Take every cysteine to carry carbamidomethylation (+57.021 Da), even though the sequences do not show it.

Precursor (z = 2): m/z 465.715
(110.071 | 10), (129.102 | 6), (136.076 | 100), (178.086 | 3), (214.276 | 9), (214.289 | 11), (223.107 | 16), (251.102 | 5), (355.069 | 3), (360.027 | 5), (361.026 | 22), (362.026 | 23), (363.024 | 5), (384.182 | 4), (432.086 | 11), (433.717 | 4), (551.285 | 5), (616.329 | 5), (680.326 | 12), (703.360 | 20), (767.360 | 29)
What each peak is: 129.102 = y1-18; 136.076 = imm(Y); 223.107 = a2; 251.102 = b2; 384.182 = y6(2+); 433.717 = prec-64(2+); 551.285 = y4; 616.329 = y5-64; 680.326 = y5; 703.360 = y6-64; 767.360 = y6
Possible sequences:
- YSEEM(ox)KK (99%)
Modifications: oxidation on M5 | Formula: C39H63N9O15S | Share of listed intensity explained: 67% | Bond coverage: 3 of 6 | From protein: Transcriptional activator protein Pur-alpha (Pura, P42669) | Taxon: Mus musculus | Neutral mass: 929.415 Da | Order not shown by the fragments: E4-K7

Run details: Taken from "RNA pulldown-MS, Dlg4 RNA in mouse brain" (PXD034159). The origin of the sample is Mus musculus. The sample: material: brain lysate; extract: RNA pulldown eluate (biotin elution). The protease used was trypsin. The instrument used was Q Exactive HF.